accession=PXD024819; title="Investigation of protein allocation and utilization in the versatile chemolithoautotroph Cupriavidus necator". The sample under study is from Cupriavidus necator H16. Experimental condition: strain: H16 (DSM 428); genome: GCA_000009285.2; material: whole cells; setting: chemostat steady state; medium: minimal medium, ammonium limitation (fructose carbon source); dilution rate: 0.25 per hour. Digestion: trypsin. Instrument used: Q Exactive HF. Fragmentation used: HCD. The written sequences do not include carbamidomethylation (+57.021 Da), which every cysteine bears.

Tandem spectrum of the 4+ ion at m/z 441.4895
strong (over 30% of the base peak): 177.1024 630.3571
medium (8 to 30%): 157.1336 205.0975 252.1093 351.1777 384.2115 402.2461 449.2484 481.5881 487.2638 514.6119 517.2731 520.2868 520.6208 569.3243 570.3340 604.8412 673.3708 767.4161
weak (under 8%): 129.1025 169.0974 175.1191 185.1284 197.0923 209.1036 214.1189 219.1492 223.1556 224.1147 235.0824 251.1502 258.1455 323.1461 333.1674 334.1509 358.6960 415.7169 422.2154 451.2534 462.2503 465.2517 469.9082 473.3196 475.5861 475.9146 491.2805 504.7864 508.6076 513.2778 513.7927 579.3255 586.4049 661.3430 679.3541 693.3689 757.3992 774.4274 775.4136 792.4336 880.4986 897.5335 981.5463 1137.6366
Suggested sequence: GFVNHAGVTLHIDNLR, probability 0.99
Calculated monoisotopic mass: 1761.9275 Da
Error: +0.8 ppm
Intensity explained: 74%
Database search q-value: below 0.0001
Protein match: Imidazoleglycerol-phosphate dehydratase (hisB, Q0K689)
Protein positions: 140-155
Taxon: Cupriavidus necator
Order not shown by the fragments: G1-F2, G7-V8, N14-L15
Peak labels:
y1 +R: 175.1191
y3 +NL: 402.2461
y4 +D: 517.2731
y5 +I: 630.3571
y6 +H: 767.4161
y6²⁺: 384.2115
y7 +L: 880.4986
y8 +T: 981.5463
y8²⁺: 491.2805
y10 +GV: 1137.6366
y10²⁺: 569.3243
y11²⁺ +A: 604.8412
y12²⁺ +H: 673.3708
y12³⁺: 449.2484
y13³⁺ +N: 487.2638
y14³⁺ +V: 520.2868
b2 +GF: 205.0975
a2: 177.1024
int HA: 209.1036
int VN: 214.1189
int LH-CO: 223.1556
int NH-CO: 224.1147
int LH: 251.1502
int NH: 252.1093
int GVT: 258.1455
int NHA: 323.1461
int VNH: 351.1777
int VNHA: 422.2154
y14³⁺ iso1: 520.6208